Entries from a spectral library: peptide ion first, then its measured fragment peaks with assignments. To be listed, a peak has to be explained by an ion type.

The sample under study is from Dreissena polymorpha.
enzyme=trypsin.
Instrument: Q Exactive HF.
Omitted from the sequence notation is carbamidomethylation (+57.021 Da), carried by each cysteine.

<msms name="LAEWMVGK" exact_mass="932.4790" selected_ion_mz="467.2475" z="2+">
<mz>72.08 84.04 84.08 86.10 102.06 104.05 129.10 130.09 147.11 157.13 159.09 185.13 201.09 204.13 290.13 298.12 303.20 316.13 318.13 387.17 429.16 434.24 447.17 518.21 620.32 749.36 820.40</mz>
<rel_int>11 2 10 100 4 5 12 5 9 23 7 14 2 18 1 1 10 6 4 6 1 7 2 1 5 4 2</rel_int>
<ion>"V immonium" "E-18 immonium" "K-17 immonium" "L/I immonium" "E immonium" "M immonium" "y1-18" "y1-17" "y1" "a2" "W immonium" "b2" "internal-AE" "y2" "internal-WM-28" "internal-EW-18" "y3" "internal-EW" "internal-WM" "internal-AEW" "internal-EWM-18" "y4" "internal-EWM" "internal-AEWM" "y5" "y6" "y7"</ion>
</msms>
Chance of being right: 0.99

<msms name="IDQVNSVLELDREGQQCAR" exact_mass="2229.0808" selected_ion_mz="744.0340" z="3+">
<mz>158.09 175.12 185.17 187.11 201.12 202.08 213.16 229.12 244.09 301.15 343.16 357.18 456.25 502.74 616.79 681.32 719.32 737.85 787.39 830.91 848.37 879.42 887.93 928.95 937.47 992.50 992.99 993.48 1001.50 1004.47 1019.50 1050.49 1059.01 1102.47 1215.55 1344.59 1457.67</mz>
<rel_int>3 28 19 3 11 3 7 21 17 9 7 34 3 31 14 13 10 32 24 27 9 15 100 3 42 3 15 22 19 4 3 8 26 4 4 4 4</rel_int>
<ion>"y1-17" "y1" "internal-VL-28" "internal-SV" "a2" "internal-NS" "internal-VL" "b2" "internal-DQ" "internal-VNS" "internal-DQV" "b3" "b4" "y8^2+" "y10^2+" "y11^2+" "y6" "y12^2+" "y13^2+" "y14^2+" "y7" "y15-17^2+" "y15^2+" "y16-17^2+" "y16^2+" "y17-18^2+" "b17^2+" "b17^2+ iso1" "y17^2+" "y8" "b18-18^2+" "y18-17^2+" "y18^2+" "y9-17" "y10-17" "y11-17" "y12-17"</ion>
</msms>
Chance of being right: 0.99

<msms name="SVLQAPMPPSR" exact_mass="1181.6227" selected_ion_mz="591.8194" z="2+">
<mz>84.04 86.10 101.07 104.05 159.11 172.11 175.12 187.11 200.10 229.10 242.15 282.18 300.19 313.19 342.18 342.68 359.20 428.25 433.22 438.25 439.23 456.26 471.29 499.29 587.30 666.33 667.32 684.35 738.37 755.39 865.44 866.42 883.44 996.53</mz>
<rel_int>7 50 9 1 33 3 8 39 5 2 37 3 10 7 1 3 3 3 3 1 16 32 1 3 5 1 3 100 2 43 1 8 19 9</rel_int>
<ion>"Q-17 immonium" "L/I immonium" "Q immonium" "M immonium" "a2" "internal-QA-28" "y1" "b2" "internal-QA" "internal-PM" "internal-LQ" "b3-18" "b3" "internal-LQA" "y3-17" "y6^2+" "y3" "b4" "y8-18^2+" "y4-18" "y4-17" "y4" "a5" "b5" "y5" "y6-18" "y6-17" "y6" "y7-17" "y7" "y8-18" "y8-17" "y8" "y9"</ion>
</msms>
Chance of being right: 0.99

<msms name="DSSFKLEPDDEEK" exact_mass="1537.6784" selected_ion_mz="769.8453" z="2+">
<mz>120.08 129.10 130.09 147.11 175.07 185.05 203.07 245.08 258.14 272.09 290.10 328.11 387.19 419.15 457.15 520.22 660.33 678.35 714.29 732.30 807.39 843.33 861.35 974.44</mz>
<rel_int>32 100 19 29 4 5 4 4 22 37 12 7 18 7 6 18 7 17 7 65 17 20 22 39</rel_int>
<ion>"F immonium" "y1-18" "y1-17" "y1" "a2" "b2-18" "b2" "internal-DE" "y2-18" "b3-18" "b3" "internal-PDD" "y3-18" "b4-18" "internal-EPDD" "y4" "b6-18" "b6" "y6-18" "y6" "b7" "y7-18" "y7" "y8"</ion>
</msms>
Chance of being right: 0.99

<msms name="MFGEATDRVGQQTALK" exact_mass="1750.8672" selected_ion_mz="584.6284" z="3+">
<mz>129.10 130.09 147.11 251.12 260.20 279.12 331.23 336.14 432.28 644.35 708.87 737.39 810.92</mz>
<rel_int>83 35 48 100 26 9 10 5 6 18 5 46 18</rel_int>
<ion>"y1-18" "y1-17" "y1" "a2" "y2" "b2" "y3" "b3" "y4" "y12^2+" "y13^2+" "y14^2+" "y15^2+"</ion>
</msms>
Chance of being right: 0.99